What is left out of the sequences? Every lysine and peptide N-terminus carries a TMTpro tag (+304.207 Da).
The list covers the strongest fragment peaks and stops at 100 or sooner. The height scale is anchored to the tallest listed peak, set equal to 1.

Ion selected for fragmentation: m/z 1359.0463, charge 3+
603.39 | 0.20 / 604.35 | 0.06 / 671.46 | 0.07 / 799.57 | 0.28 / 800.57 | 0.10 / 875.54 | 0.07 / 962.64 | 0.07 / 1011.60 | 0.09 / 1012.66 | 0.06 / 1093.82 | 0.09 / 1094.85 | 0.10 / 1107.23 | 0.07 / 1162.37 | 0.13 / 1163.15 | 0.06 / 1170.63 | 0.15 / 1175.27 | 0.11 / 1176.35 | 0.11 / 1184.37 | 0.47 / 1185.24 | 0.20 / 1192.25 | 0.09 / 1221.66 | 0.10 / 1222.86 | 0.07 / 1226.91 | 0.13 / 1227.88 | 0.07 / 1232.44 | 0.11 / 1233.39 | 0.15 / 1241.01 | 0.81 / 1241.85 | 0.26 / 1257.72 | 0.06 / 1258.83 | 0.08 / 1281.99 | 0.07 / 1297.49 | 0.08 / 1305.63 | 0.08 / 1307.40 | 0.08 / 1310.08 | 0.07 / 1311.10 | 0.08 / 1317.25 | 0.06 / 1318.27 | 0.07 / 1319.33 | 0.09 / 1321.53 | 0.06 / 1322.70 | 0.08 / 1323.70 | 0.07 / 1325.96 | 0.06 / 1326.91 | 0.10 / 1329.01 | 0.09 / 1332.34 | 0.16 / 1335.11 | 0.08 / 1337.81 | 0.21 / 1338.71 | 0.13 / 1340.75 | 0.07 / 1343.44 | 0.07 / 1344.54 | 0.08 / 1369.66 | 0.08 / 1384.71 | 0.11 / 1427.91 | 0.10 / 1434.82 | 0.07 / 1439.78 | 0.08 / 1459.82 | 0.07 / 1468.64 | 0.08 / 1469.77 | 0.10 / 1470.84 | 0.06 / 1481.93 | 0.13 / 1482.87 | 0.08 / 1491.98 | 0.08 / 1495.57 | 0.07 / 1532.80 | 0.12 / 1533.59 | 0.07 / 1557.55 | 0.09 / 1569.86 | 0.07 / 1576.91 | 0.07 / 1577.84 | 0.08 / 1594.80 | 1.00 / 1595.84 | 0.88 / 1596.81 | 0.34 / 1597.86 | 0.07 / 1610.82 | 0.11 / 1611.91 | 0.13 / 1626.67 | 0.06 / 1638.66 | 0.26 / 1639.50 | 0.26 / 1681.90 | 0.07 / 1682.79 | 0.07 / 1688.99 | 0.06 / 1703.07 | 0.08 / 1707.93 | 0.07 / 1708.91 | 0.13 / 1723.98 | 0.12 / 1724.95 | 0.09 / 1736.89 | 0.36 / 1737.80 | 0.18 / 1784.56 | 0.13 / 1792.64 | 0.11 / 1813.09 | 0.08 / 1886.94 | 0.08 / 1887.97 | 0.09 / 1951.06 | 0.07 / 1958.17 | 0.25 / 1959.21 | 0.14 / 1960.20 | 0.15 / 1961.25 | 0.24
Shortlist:
1) GLQPVPDEEVIELYGGTQ(deam)HIPLYQMSGFYGK (fair)
Neutral mass: 4074.117 Da
Explained peaks:
603.39 → b3
604.35 → b3 isotope
671.46 → y3
799.57 → b5
800.57 → b5 isotope
875.54 → y5
962.64 → y6
1011.60 → b7
1012.66 → b7 isotope
1093.82 → y7
1107.23 → b18-H2O 2+
1184.37 → b19 2+
1221.66 → y8
1222.86 → y8 isotope
1233.39 → y19 2+
1241.01 → b20 2+
1297.49 → y20 2+
1340.75 → a10
1384.71 → y9
1427.91 → b23 2+
1481.93 → b11
1482.87 → b11 isotope
1491.98 → b24 2+
1532.80 → y24 2+
1557.55 → b25 2+
1576.91 → y11-H2O
1577.84 → y11-NH3
1594.80 → y11
1595.84 → y11 isotope
1610.82 → b12
1611.91 → b12 isotope
1638.66 → y26 2+
1703.07 → b28 2+
1707.93 → y12
1723.98 → b13
1724.95 → b13 isotope
1736.89 → y28 2+
1784.56 → b29 2+
1813.09 → b30 2+
1886.94 → b14
1887.97 → b14 isotope

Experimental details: Source species: Homo sapiens. HEK293T cells were subjected to Torin1 treatment or withdrawal of single amino acids, and newly synthesized proteins were labelled with azidohomoalanine, enriched on streptavidin and quantified by TMTpro 16plex. The sample: strain: HEK293T; material: cultured cells; extract: AHA-labelled newly synthesized proteins, streptavidin enrichment. Protease used: trypsin. Measured on Orbitrap Fusion Lumos (CID). Expect fragment mass errors of up to 0.5 m/z.